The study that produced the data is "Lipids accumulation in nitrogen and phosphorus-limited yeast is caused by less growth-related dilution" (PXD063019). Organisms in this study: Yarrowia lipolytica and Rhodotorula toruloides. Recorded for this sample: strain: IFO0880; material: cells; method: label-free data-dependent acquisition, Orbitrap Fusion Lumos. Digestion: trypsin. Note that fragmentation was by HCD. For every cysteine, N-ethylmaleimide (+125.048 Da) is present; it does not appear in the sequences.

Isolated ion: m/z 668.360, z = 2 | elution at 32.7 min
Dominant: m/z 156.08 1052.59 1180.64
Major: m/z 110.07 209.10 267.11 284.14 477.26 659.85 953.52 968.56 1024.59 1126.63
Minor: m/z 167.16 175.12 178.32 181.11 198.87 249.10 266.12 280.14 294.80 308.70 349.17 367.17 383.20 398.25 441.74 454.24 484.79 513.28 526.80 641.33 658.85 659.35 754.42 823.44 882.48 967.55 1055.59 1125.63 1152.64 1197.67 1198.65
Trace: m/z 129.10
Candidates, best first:
1) RIQDQLQAVQH (firm, 99%)
Mods: none
Formula: C56H94N20O18
Calculated monoisotopic mass: 1334.7055 Da
Observed mass: 1334.705 Da
Order not fixed by the main ion series: R1-Q3
Assigned peaks: 110.07 is H immonium; 156.08 is y1; 266.12 is y2-H2O; 267.11 is y2-NH3; 284.14 is y2; 383.20 is y3; 398.25 is b3; 441.74 is b7++; 454.24 is y4; 477.26 is b8++; 513.28 is b4; 526.80 is b9++; 641.33 is b5; 659.35 is precursor-H2O++; 659.85 is precursor-NH3++; 754.42 is b6; 823.44 is y7; 882.48 is b7; 953.52 is b8; 1024.59 is a9; 1052.59 is b9; 1180.64 is b10